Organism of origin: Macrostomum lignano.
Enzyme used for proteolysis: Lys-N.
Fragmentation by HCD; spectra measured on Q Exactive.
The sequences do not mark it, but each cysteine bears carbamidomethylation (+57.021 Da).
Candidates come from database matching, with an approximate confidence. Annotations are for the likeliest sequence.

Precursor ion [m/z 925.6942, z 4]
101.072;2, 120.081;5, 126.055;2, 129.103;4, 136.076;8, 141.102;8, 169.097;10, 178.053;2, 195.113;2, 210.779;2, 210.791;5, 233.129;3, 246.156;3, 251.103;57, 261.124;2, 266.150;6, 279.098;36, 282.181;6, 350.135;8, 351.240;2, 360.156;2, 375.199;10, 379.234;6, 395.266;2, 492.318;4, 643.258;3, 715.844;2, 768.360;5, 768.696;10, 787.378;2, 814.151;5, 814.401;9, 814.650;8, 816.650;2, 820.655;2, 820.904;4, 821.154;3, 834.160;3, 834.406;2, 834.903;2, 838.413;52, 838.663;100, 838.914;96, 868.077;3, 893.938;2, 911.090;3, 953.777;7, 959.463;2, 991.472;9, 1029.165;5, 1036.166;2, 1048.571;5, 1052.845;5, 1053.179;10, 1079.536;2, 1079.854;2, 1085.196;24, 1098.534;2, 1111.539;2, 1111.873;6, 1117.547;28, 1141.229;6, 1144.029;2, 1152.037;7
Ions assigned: y2 = 246.16, y3 = 375.20, y6 = 787.38, y8 = 959.46, y11++ = 715.84, y14++ = 893.94, y18++ = 1152.04, y18+++ = 768.36, y21+++ = 868.08, y22+++ = 911.09, y23+++ = 953.78, y24+++ = 991.47, y25+++ = 1029.17, y26+++ = 1052.85, y27+++ = 1085.20, y28+++ = 1117.55, y28++++ = 838.41, y29+++ = 1141.23, b2 = 279.10, b3 = 350.14, a2 = 251.10, int(APP) = 266.15, int(PAL) = 282.18, int(PPAL) = 379.23, int(PALI) = 395.27, int(PPALI) = 492.32, Imm-Q = 101.07, Imm-Y = 136.08, y18+++ 13C = 768.70, y28++++ 13C = 838.66, y28++++ 13C2 = 838.91, y26+++ 13C = 1053.18
Candidates:
* DYAPPALIQEAIDNCLEARERWEATPWEERA [secure, 99%]
Elemental formula: C162H243N45O53S; Backbone bonds with an ion: 16 of 30; Residues whose order the peaks leave open: D1-Y2, A11-D13, N14-E17, A18-E20, R21-E23, A24-T25, P26-E28, R30-A31